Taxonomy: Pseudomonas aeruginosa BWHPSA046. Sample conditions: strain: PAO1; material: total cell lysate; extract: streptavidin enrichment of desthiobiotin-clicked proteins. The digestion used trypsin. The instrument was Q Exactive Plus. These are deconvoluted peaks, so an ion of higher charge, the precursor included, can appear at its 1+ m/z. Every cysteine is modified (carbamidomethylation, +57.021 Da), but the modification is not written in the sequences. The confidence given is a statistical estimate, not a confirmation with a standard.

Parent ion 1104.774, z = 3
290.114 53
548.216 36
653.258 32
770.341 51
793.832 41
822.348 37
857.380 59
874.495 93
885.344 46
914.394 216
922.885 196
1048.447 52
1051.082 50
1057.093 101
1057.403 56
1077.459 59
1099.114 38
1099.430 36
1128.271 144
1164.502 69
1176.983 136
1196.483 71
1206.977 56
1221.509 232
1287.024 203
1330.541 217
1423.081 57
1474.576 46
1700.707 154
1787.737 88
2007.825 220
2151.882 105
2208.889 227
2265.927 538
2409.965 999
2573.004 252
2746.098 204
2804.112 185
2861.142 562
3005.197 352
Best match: GSYGSGGSSYGSGGGSYGSGGGGGGHGSYGSGSSSGGYR
P(correct): 99%
Runners-up: n/a
Modifications: none | Formula: C133H186N44O57 | Calculated mass: 3311.3008 Da | Share of listed intensity explained: 87% | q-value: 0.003 | Residues the ladder does not order: G1-Y3, S5-G6, G7-S8, G15-S16, G22-H26, G32-S35, G36-R39
Fragment assignments:
b3-H2O	290.114
b7-H2O	548.216
b8	653.258
y8	770.341
y18 2+	793.832
y19 2+	822.348
y9	857.380
b10-H2O	885.344
y10	914.394
y22 2+	922.885
y11	1077.459
precursor-NH3 3+	1099.114
y12	1164.502
y28 2+	1176.983
y29-H2O 2+	1196.483
y13	1221.509
y30 2+	1287.024
y31 2+	1330.541
y35 2+	1474.576
y20	1700.707
y21	1787.737
y23	2007.825
y25	2151.882
y26	2208.889
y27	2265.927
y29	2409.965
y30	2573.004
y33	2804.112
b35	2861.142
y36	3005.197